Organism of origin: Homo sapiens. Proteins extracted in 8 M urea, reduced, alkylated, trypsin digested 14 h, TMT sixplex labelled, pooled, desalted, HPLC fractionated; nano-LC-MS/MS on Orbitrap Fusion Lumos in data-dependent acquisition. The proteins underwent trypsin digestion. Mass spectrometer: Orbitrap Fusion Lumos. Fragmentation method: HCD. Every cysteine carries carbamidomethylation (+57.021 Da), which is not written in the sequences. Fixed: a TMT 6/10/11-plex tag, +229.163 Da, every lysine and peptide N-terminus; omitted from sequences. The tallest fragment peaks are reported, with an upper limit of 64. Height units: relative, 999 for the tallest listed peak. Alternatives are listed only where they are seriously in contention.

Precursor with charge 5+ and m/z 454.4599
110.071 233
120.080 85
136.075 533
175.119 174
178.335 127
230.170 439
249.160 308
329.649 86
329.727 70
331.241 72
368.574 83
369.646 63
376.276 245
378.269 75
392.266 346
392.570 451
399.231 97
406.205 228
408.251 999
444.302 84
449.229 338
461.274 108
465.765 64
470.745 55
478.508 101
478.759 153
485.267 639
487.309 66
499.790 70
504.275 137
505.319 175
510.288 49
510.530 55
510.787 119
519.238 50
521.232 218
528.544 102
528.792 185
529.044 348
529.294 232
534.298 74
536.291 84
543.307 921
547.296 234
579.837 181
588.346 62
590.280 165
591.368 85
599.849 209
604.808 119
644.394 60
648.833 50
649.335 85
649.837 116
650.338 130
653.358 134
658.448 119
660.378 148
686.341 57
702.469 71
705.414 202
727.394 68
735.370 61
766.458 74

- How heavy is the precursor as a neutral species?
  In daltons, 2267.263, from (m/z − 1.00728) × 5.

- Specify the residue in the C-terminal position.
  That is lysine (K).

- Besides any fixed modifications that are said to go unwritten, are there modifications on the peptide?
  Yes, the following: deamidation on N8.

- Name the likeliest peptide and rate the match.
    KGRPYDYN(deam)GPREK, confident, 99%

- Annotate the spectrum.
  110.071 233 unknown
120.080 85 unknown
136.075 533 Imm-Y
175.119 174 unknown
178.335 127 unknown
230.170 439 intact tag
249.160 308 unknown
329.649 86 unknown
329.727 70 unknown
331.241 72 unknown
368.574 83 unknown
369.646 63 unknown
376.276 245 y1
378.269 75 unknown
392.266 346 b3-17(2+)
392.570 451 b6(3+)
399.231 97 unknown
406.205 228 unknown
408.251 999 y5(2+)
444.302 84 unknown
449.229 338 unknown
461.274 108 unknown
465.765 64 y6(2+)
470.745 55 unknown
478.508 101 unknown
478.759 153 unknown
485.267 639 b8(3+)
487.309 66 y2-18
499.790 70 unknown
504.275 137 b9(3+)
505.319 175 y2
510.288 49 unknown
510.530 55 unknown
510.787 119 unknown
519.238 50 unknown
521.232 218 unknown
528.544 102 unknown
528.792 185 unknown
529.044 348 unknown
529.294 232 unknown
534.298 74 unknown
536.291 84 unknown
543.307 921 unknown
547.296 234 y7(2+)
579.837 181 b6-17(2+)
588.346 62 b6(2+)
590.280 165 unknown
591.368 85 unknown
599.849 209 unknown
604.808 119 y8(2+)
644.394 60 y3-17
648.833 50 unknown
649.335 85 unknown
649.837 116 unknown
650.338 130 unknown
653.358 134 unknown
658.448 119 unknown
660.378 148 unknown
686.341 57 y9(2+)
702.469 71 unknown
705.414 202 unknown
727.394 68 b8(2+)
735.370 61 unknown
766.458 74 unknown

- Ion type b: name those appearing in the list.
  b6, b8 and b9.

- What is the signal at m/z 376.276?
  m/z 376.276 corresponds to y1, i.e. the last residue (K), charge 1+.

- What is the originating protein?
  Protein disulfide-isomerase A4 (PDIA4, P13667), residues 260 to 272.